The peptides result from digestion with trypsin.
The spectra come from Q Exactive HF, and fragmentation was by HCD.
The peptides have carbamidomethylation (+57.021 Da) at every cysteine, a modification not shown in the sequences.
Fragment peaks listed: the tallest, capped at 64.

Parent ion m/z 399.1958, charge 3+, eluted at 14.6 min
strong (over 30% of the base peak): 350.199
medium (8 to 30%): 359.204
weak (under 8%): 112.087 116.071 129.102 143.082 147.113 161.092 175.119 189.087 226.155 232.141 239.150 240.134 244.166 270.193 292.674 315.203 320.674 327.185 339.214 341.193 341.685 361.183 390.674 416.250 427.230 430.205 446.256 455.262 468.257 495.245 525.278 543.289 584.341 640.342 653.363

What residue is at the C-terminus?
Lysine [K].

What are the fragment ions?
244.166: y2
416.250: y4
161.092: a2
129.102: y1-H2O
189.087: b2
653.363: y7-H3PO4
327.185: y7-H3PO4^2
584.341: y6
495.245: y9-H2O^2
226.155: y2-H2O
292.674: y6^2
455.262: y9-H3PO4^2
427.230: b4-H2O
147.113: y1
315.203: y3

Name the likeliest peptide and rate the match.
#1 STQKS[+79.9663]PATAPK (confidence 0.99)

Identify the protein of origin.
Rho GTPase-activating protein 1 (ARHGAP1, Q07960), residues 219 to 229.